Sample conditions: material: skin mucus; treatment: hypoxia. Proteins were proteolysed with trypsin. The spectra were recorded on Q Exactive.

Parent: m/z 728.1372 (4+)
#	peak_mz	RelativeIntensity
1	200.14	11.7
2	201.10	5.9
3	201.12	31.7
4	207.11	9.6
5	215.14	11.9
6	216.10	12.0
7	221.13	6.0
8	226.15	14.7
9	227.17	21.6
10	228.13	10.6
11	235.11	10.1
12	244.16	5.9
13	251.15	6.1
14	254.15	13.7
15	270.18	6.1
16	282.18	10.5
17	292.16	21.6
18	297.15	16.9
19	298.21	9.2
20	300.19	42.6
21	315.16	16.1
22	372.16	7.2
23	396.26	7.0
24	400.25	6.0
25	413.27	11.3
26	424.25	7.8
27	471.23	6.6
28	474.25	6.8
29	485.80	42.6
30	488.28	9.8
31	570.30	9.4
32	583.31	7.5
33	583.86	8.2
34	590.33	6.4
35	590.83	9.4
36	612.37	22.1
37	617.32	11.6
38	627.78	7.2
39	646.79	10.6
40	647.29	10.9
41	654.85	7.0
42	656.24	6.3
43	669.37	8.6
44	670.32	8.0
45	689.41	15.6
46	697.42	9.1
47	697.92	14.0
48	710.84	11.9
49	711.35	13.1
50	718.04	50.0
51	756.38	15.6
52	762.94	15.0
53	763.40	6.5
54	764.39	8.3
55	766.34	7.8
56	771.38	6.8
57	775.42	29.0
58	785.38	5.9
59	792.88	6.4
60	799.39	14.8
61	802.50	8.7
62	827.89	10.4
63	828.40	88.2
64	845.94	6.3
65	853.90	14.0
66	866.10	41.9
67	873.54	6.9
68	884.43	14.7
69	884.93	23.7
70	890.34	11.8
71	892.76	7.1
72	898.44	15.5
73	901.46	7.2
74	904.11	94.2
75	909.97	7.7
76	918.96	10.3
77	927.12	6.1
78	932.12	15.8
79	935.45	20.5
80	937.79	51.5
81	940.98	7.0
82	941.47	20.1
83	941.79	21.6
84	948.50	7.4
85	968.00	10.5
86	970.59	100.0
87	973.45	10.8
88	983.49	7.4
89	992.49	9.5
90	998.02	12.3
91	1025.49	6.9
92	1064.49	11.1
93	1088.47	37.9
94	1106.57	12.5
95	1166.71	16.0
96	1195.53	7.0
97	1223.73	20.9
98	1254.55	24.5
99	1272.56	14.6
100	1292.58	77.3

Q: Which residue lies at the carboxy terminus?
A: K, that is, lysine.

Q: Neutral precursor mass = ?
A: That works out to 2908.520 Da: (m/z − 1.00728) × 4.

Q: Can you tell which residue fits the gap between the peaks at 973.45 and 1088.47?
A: Gap: 115.02 | Match: aspartate (D) | Residue mass: 115.03

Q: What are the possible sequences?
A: {"VVAYHVSGC[+57.0215]DPSIMGIGPVPAITEALKK": "99%"}

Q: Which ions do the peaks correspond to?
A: y9 = 970.59; y9^2 = 485.80; b10 = 1088.47; b12-H2O = 1254.55; y12^2 = 612.37; y12 = 1223.73; y11 = 1166.71; y6 = 689.41; y15^2 = 762.94; b12 = 1272.56; y14^2 isotope = 697.92; int(GPV) = 254.15; b9 = 973.45; int(GIG) = 228.13; int(PAI) = 282.18; b5 = 570.30; y14^2 = 697.42; y7 = 802.50; b6 = 669.37; y11^2 = 583.86; int(PAITEA) = 583.31; b12-H2O^2 = 627.78; int(AYH) = 372.16; y8 = 873.54; int(VAYH) = 471.23; b3 = 270.18

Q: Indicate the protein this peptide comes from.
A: Acetyl-CoA acyltransferase 2 (ACAA2, A0A671TJ96), residues 282 to 309.

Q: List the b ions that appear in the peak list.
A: b3, b5, b6, b9, b10 and b12.

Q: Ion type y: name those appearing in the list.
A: y6, y7, y8, y9, y11, y12, y14 and y15.